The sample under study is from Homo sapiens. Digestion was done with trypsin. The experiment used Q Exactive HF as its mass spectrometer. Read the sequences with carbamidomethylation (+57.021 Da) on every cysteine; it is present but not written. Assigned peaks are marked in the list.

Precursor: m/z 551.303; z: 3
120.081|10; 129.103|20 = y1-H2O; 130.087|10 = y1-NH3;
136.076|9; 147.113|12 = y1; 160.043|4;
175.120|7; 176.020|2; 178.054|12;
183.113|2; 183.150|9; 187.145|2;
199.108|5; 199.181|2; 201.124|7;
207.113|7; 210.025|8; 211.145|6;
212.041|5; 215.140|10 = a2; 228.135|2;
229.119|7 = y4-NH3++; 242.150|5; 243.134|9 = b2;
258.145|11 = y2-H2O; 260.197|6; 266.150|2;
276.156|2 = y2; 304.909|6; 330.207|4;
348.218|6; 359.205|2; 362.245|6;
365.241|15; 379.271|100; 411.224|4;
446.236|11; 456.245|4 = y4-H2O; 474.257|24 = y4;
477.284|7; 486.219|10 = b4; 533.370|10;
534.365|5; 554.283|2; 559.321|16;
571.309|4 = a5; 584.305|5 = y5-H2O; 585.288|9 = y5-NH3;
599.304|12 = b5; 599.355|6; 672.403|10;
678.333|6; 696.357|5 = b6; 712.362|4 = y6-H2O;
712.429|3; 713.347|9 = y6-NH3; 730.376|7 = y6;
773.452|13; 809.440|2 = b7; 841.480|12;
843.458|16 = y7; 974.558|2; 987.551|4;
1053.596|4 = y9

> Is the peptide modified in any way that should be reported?
None to report.

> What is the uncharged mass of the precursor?
It comes to 1650.887 Da, via (m/z − 1.00728) × 3.

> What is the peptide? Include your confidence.
LEENLPILQQPTEK [99%]

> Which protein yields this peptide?
Perilipin-3 (PLIN3, O60664), residues 103 to 116.

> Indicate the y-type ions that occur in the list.
y1, y2, y4, y6, y7 and y9.

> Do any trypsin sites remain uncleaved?
None were missed.

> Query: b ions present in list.
b2, b4, b5, b6 and b7.